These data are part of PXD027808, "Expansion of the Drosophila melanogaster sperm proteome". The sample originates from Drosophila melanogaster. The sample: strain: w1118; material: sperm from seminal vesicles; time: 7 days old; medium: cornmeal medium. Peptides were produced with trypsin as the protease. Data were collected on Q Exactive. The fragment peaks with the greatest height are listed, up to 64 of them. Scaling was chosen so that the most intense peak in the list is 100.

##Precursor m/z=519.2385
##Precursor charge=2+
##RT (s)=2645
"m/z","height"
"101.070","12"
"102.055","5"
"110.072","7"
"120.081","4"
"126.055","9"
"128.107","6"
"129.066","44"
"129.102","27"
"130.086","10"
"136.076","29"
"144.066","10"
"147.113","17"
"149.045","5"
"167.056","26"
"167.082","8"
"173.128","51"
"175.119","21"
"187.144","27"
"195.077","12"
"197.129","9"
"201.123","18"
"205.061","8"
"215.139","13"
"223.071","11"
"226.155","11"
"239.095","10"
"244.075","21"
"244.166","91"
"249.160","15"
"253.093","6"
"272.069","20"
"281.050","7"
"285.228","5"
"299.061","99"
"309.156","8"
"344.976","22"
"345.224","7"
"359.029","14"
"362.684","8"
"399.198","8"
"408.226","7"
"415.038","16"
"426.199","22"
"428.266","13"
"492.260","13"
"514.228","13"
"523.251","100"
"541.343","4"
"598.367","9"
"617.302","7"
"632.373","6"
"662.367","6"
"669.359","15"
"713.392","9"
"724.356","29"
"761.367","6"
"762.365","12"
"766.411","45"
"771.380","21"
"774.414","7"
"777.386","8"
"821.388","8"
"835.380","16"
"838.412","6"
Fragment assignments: 147.11 [y1+] | 244.17 [y2+] | 669.36 [y6+] | 766.41 [y7+] | 272.07 [b2+] | 129.10 [y1-H2O+] | 130.09 [y1-NH3+] | 226.16 [y2-H2O+] | 244.08 [a2+] | 101.07 [imm(Q)]
Peptide matches: {"[Gln->pyro-Glu]-QC[Carbamidomethyl]PPNVDPK": 0.98}
Share of listed intensity explained: 24%
Bond coverage: 4 of 8
Neutral mass: 1036.462 Da